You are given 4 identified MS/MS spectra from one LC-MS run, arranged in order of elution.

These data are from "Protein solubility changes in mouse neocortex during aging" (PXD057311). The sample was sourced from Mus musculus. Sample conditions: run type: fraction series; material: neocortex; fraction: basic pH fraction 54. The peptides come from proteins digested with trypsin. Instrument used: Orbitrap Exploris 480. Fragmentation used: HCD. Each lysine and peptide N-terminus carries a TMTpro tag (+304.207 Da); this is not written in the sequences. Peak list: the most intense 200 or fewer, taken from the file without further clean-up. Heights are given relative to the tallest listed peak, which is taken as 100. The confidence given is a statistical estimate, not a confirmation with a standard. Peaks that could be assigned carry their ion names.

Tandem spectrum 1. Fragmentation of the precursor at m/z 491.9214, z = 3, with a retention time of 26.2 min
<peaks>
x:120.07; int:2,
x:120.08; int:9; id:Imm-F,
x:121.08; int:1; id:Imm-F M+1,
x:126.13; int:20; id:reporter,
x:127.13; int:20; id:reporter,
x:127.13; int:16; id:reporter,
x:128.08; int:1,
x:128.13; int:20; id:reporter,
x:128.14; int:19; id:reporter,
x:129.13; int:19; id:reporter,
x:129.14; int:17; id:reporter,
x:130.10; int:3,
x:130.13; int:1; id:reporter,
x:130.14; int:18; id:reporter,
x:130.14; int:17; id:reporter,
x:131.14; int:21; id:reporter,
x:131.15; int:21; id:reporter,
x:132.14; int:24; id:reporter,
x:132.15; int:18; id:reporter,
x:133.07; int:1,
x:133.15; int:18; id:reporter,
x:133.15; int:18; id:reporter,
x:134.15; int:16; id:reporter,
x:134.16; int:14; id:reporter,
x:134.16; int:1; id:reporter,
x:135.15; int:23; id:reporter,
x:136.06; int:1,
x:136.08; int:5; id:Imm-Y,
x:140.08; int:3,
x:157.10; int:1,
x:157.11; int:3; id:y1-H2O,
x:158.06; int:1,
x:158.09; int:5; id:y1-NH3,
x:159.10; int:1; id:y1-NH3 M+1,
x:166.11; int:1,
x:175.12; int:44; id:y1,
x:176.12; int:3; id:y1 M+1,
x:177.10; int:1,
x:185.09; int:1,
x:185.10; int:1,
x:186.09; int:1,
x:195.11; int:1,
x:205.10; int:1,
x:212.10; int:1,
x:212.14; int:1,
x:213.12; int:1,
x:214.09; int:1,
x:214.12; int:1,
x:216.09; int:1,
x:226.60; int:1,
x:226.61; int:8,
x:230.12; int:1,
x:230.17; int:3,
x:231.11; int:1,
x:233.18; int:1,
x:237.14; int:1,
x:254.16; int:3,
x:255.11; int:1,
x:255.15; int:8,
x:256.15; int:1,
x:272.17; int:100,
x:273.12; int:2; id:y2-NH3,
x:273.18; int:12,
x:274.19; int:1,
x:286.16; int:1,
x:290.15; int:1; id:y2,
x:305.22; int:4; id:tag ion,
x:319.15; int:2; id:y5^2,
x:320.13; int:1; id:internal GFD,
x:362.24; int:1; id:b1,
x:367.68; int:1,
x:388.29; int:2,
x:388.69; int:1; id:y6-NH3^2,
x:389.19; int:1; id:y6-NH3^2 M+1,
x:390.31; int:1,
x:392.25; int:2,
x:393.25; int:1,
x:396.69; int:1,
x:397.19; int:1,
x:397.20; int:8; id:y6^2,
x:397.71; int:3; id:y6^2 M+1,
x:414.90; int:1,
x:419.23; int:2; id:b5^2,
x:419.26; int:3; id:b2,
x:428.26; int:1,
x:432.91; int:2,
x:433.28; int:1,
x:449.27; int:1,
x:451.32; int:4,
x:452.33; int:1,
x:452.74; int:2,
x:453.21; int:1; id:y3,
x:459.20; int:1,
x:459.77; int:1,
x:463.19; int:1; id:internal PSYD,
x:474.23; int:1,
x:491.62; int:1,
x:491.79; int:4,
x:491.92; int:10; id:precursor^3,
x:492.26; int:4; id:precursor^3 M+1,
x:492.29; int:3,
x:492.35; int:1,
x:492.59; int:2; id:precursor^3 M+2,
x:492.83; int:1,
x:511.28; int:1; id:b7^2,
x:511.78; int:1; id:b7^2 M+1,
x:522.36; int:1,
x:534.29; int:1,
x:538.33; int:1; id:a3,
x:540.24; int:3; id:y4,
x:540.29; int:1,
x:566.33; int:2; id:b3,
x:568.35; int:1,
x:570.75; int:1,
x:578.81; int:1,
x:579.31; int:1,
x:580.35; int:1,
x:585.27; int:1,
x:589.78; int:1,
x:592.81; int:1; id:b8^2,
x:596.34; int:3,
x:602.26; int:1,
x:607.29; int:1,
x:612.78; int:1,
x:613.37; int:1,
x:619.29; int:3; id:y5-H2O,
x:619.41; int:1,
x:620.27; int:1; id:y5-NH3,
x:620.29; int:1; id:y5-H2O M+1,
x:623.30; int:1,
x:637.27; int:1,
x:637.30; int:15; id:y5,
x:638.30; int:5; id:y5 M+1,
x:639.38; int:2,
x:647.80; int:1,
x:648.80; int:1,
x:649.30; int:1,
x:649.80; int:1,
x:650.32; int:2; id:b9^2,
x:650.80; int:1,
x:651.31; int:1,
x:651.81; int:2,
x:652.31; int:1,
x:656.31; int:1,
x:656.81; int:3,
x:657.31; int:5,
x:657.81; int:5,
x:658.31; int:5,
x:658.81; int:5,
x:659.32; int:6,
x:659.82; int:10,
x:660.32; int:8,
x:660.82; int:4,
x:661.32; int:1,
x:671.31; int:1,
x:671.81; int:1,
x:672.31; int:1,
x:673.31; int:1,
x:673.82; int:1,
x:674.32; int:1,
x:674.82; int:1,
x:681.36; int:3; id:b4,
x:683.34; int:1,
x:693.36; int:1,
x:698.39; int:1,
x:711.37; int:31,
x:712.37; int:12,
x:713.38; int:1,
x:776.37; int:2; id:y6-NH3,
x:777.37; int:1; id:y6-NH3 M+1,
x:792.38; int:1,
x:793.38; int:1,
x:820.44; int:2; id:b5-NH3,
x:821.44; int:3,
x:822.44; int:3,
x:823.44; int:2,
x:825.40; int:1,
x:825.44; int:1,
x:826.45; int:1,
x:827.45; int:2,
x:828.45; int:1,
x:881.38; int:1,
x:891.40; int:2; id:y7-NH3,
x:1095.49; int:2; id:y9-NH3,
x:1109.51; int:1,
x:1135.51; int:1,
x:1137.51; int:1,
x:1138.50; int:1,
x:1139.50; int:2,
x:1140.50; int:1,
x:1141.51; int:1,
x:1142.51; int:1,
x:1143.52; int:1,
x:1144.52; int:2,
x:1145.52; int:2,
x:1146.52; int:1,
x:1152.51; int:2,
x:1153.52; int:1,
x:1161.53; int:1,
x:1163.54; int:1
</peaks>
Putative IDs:
1. GGFDRPSYDR - high
Theoretical neutral mass: 1472.7333 Da
Precursor mass error: +6.2 ppm
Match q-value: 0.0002

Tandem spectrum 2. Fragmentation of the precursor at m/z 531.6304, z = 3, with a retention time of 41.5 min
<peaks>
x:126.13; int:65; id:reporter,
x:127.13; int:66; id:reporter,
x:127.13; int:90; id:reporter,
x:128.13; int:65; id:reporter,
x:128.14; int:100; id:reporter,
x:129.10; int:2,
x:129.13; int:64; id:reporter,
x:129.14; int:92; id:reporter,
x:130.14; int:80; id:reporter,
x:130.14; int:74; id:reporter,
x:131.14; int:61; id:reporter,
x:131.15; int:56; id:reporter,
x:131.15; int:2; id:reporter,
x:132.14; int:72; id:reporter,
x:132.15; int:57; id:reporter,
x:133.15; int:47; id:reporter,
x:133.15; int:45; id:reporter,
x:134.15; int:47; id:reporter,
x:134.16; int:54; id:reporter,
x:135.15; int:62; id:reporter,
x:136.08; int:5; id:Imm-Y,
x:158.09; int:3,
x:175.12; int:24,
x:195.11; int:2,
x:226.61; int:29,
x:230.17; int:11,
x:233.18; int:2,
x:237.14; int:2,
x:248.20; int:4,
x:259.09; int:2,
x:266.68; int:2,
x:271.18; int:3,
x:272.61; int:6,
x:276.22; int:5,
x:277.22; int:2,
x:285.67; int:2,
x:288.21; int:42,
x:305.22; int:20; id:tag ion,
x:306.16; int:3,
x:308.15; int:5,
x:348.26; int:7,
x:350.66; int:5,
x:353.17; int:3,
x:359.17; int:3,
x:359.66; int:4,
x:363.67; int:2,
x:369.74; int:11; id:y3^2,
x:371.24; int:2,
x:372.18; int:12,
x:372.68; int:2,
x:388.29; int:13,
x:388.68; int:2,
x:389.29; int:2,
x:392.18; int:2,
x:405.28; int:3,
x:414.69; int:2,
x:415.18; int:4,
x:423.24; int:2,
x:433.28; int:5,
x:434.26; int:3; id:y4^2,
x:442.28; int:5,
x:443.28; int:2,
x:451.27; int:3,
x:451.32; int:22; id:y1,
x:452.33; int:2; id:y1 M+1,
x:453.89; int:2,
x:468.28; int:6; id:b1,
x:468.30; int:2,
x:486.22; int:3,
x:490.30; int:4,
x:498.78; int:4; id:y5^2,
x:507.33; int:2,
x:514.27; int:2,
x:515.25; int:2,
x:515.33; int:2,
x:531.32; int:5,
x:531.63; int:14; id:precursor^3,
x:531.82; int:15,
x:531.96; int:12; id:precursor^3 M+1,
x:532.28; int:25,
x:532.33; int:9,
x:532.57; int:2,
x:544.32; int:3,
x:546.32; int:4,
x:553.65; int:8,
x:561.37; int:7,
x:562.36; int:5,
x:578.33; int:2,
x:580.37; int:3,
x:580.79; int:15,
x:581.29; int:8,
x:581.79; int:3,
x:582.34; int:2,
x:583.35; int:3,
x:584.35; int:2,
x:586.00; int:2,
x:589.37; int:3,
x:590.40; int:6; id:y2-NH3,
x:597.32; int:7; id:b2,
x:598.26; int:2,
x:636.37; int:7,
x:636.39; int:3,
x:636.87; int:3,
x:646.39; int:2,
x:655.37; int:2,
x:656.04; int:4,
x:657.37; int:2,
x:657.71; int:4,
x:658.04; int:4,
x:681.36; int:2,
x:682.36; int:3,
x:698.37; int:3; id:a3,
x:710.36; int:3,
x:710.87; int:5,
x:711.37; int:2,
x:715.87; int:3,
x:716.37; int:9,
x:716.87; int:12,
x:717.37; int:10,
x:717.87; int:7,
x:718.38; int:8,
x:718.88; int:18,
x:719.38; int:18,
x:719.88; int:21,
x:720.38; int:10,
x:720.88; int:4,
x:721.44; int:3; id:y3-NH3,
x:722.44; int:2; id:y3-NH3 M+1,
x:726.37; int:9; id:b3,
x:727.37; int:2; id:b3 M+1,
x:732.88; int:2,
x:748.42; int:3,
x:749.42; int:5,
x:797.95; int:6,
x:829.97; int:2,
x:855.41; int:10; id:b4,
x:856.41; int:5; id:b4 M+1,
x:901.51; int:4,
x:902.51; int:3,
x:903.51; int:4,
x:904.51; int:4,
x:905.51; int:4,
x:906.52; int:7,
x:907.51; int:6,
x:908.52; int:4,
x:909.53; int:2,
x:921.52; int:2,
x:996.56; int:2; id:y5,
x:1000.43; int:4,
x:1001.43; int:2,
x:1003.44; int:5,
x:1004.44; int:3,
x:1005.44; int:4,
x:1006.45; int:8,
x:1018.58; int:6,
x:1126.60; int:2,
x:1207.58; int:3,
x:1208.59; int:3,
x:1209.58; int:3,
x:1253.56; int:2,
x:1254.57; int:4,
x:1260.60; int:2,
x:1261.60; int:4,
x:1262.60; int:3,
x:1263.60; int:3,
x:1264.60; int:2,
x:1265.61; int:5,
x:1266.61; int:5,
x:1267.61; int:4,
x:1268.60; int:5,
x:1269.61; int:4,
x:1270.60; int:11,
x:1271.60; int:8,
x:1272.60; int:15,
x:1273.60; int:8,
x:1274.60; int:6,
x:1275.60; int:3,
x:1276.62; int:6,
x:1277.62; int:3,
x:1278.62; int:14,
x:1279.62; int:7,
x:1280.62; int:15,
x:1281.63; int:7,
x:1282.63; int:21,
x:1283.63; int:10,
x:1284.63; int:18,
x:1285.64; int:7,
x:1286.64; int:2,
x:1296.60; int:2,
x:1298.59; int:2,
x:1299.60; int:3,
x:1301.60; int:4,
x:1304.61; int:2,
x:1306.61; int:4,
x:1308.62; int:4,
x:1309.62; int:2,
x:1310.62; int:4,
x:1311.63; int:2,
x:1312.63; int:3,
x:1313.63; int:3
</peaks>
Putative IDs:
1. YEEEMRK - fairly high
Theoretical neutral mass: 1591.8525 Da
Precursor mass error: +10.6 ppm
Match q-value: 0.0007

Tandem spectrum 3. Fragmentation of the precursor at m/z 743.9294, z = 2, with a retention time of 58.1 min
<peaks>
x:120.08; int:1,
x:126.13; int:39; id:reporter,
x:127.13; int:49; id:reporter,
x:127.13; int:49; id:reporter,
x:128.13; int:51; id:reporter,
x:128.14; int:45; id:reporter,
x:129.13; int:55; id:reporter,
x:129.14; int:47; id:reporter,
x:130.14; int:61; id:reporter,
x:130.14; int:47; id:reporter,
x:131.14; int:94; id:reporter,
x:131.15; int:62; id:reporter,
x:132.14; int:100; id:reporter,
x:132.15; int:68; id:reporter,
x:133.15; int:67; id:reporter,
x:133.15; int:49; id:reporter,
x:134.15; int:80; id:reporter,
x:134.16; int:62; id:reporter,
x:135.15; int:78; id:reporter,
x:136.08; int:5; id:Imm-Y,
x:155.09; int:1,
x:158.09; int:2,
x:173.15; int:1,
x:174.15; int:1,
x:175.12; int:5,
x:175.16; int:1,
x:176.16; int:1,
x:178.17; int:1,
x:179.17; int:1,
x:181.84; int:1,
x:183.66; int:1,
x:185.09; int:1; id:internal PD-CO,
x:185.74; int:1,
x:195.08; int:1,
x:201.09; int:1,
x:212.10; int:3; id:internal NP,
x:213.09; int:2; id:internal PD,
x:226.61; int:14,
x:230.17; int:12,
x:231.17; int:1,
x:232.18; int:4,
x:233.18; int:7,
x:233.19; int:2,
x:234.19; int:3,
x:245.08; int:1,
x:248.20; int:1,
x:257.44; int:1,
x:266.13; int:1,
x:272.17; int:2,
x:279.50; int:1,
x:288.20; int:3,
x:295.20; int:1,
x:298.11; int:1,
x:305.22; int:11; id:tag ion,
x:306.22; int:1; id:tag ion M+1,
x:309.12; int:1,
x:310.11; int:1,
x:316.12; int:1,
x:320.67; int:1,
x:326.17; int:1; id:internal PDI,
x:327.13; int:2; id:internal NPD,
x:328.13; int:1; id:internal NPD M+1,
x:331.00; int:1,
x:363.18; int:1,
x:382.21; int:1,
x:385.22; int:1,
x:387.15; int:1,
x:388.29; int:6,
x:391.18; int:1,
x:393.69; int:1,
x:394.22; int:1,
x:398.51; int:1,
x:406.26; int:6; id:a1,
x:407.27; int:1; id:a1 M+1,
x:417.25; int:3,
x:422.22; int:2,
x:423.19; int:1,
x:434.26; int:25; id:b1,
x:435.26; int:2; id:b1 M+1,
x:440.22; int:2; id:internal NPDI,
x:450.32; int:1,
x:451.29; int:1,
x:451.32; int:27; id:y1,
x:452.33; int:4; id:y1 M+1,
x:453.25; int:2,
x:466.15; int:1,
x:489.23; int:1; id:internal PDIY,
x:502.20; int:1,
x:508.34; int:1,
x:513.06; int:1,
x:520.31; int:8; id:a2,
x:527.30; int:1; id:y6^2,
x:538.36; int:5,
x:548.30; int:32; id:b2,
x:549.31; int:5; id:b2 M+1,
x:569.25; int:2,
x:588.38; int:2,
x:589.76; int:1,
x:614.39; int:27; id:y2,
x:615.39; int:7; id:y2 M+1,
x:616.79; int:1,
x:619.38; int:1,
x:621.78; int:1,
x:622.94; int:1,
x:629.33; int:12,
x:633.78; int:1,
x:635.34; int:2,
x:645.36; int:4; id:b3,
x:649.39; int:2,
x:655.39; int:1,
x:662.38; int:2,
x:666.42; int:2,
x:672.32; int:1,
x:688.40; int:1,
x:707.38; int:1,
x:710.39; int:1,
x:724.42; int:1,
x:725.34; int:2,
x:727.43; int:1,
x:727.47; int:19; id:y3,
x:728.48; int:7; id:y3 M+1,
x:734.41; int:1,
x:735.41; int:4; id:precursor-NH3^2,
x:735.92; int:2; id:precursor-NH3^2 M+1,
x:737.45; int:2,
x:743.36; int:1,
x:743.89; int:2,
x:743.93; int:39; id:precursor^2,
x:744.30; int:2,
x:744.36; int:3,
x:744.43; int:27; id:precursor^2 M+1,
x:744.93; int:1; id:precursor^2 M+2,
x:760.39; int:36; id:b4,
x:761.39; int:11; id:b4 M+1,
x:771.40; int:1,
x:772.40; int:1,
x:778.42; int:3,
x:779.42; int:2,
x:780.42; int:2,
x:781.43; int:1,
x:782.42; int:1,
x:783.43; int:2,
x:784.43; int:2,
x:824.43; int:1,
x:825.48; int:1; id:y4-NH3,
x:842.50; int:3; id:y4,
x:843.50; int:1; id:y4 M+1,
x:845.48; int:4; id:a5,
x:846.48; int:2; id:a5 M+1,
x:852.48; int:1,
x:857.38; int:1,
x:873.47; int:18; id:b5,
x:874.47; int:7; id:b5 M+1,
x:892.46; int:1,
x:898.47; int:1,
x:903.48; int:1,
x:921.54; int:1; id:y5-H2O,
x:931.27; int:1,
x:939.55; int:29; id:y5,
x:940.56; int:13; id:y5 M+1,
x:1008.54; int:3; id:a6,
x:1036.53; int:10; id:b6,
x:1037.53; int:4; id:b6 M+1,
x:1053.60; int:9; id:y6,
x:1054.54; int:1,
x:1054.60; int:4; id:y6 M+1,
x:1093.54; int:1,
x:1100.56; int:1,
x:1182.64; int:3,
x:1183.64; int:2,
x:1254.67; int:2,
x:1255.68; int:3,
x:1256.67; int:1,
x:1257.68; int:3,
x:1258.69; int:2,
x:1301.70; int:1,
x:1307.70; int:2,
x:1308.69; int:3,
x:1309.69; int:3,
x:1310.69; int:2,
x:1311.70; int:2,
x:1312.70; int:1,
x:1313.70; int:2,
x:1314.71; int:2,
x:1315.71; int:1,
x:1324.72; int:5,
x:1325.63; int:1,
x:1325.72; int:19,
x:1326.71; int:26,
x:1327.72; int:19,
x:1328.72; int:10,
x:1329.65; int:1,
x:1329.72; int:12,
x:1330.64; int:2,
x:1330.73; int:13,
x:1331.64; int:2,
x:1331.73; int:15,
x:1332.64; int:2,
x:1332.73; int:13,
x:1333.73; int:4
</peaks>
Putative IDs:
1. ENPDIYK - high
Theoretical neutral mass: 1485.8324 Da
Precursor mass error: +7.9 ppm
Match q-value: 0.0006

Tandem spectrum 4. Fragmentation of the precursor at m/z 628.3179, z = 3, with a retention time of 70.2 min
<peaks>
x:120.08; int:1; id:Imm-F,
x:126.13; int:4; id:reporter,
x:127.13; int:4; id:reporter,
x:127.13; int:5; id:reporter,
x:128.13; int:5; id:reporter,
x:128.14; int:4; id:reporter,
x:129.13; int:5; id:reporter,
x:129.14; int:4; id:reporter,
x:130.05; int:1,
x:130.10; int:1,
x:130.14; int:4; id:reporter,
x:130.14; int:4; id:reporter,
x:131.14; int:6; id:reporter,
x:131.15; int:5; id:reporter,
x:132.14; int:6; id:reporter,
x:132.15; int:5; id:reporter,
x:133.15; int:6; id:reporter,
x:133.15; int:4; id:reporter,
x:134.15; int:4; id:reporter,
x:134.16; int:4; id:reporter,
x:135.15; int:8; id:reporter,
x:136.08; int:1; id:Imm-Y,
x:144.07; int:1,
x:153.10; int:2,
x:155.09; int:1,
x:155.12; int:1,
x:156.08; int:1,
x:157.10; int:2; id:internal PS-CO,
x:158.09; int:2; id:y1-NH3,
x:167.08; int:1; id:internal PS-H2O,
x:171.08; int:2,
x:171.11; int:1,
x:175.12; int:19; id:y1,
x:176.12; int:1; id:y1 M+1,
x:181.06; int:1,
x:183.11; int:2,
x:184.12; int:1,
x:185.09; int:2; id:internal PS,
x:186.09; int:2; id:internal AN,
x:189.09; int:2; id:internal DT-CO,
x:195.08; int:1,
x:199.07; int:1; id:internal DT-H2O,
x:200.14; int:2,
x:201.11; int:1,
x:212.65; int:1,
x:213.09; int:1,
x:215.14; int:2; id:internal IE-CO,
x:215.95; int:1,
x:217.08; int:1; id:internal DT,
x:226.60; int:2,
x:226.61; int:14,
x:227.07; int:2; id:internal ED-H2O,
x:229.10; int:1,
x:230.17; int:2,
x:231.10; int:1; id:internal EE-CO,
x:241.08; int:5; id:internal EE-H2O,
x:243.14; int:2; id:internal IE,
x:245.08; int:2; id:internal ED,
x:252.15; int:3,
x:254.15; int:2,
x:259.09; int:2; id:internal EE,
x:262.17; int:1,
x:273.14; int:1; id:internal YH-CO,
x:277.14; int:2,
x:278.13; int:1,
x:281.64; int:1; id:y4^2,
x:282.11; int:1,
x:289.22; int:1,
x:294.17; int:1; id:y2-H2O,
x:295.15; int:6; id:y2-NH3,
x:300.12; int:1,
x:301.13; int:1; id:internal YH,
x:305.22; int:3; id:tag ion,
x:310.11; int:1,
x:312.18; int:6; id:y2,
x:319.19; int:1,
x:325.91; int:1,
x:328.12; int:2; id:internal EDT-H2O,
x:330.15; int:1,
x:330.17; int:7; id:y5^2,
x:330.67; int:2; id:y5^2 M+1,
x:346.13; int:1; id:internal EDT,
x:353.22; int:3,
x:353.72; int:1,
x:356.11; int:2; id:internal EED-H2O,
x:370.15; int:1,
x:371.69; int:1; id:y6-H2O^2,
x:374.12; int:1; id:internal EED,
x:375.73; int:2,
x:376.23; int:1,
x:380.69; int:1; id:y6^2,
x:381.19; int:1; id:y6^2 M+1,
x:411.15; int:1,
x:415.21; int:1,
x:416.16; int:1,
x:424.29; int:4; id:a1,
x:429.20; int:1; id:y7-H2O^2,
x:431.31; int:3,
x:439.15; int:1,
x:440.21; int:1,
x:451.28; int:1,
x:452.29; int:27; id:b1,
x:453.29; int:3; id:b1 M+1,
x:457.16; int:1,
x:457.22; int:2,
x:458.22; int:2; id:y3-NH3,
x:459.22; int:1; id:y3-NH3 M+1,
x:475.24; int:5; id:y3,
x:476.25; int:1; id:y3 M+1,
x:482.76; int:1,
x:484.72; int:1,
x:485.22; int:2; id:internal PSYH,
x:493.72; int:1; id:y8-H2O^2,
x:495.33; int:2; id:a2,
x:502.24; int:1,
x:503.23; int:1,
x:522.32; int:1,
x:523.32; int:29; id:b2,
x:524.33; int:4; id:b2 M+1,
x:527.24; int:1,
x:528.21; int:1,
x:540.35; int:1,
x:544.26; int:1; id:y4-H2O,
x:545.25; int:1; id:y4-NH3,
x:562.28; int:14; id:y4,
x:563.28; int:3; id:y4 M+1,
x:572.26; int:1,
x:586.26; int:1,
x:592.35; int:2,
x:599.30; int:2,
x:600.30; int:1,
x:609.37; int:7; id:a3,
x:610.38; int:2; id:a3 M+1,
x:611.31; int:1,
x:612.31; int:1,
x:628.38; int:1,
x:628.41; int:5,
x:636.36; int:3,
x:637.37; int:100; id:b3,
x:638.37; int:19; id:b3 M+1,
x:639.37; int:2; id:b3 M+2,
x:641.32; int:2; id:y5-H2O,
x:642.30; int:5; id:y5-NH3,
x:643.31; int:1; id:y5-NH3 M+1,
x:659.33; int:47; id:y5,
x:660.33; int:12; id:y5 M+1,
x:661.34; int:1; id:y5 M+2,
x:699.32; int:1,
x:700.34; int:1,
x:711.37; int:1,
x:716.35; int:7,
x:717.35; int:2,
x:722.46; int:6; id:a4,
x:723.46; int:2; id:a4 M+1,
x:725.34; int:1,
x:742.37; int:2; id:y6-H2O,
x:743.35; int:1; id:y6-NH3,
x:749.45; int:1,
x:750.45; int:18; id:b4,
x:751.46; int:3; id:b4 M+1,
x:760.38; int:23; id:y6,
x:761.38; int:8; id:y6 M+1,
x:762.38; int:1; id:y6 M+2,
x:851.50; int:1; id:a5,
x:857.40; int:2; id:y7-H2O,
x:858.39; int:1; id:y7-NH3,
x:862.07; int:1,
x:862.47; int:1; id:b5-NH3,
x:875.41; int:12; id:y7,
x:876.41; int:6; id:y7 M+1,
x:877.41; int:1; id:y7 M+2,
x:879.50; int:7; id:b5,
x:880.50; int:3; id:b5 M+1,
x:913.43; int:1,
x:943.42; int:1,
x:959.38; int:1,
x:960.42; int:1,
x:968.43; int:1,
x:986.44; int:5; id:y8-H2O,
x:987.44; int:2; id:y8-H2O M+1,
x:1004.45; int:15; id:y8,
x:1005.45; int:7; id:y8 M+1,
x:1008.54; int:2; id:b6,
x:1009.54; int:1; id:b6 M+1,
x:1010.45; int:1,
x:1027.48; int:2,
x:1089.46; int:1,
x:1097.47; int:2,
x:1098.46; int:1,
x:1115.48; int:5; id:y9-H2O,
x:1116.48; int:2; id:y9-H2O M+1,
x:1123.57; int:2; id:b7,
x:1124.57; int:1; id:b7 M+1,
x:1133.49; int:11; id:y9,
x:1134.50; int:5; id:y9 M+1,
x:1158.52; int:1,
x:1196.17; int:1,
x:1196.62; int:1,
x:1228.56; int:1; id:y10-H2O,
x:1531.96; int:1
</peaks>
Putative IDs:
1. FANIEEDTPSYHR - high
Theoretical neutral mass: 1881.9182 Da
Precursor mass error: +7.3 ppm
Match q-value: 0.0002